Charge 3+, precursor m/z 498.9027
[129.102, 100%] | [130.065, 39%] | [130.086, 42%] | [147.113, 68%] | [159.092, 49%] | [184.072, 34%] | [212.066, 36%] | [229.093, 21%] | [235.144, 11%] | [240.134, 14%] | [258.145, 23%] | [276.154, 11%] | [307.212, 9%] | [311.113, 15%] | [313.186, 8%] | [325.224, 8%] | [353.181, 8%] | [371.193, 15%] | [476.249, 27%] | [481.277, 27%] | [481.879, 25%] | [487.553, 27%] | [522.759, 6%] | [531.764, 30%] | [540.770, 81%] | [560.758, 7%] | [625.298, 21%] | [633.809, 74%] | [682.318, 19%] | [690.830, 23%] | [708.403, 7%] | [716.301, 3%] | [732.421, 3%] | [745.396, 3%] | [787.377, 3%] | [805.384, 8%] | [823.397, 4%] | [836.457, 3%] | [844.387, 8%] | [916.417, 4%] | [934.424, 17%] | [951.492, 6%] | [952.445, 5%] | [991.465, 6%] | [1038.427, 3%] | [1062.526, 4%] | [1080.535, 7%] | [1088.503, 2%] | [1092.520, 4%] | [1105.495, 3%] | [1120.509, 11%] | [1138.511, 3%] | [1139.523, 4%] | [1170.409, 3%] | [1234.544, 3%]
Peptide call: NNWEDREKFEK
Chance of being right: 99%
Formula: C65H95N19O22
Monoisotopic mass: 1493.6899 Da
Precursor error: -2.4 ppm
Explained intensity: 64%
Bonds covered: 7 of 10
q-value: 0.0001
Source protein: Poly [ADP-ribose] polymerase 2 (PARP2, Q9UGN5)
Precursor neutral mass: 1493.686 Da
Residues the ladder does not order: R6-F9
Fragment ions: 147.113: y1, 276.154: y2, 836.457: y6, 951.492: y7, 476.249: y7^2+, 1080.535: y8, 540.770: y8^2+, 633.809: y9^2+, 690.830: y10^2+, 229.093: b2, 129.102: y1-H2O, 130.086: y1-NH3, 258.145: y2-H2O, 1062.526: y8-H2O, 531.764: y8-H2O^2+, 625.298: y9-NH3^2+, 682.318: y10-NH3^2+, 212.066: b2-NH3, 159.092: immonium W

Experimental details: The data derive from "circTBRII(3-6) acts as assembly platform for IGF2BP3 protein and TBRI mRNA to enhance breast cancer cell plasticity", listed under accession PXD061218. Species of origin: Homo sapiens. The sample: strain: MDA-MB-231; material: cell lysate; extract: RNA pull-down with biotinylated antisense probe, on-bead tryptic digest. The digestion used trypsin. Recorded with HCD fragmentation (instrument: Orbitrap Exploris 480).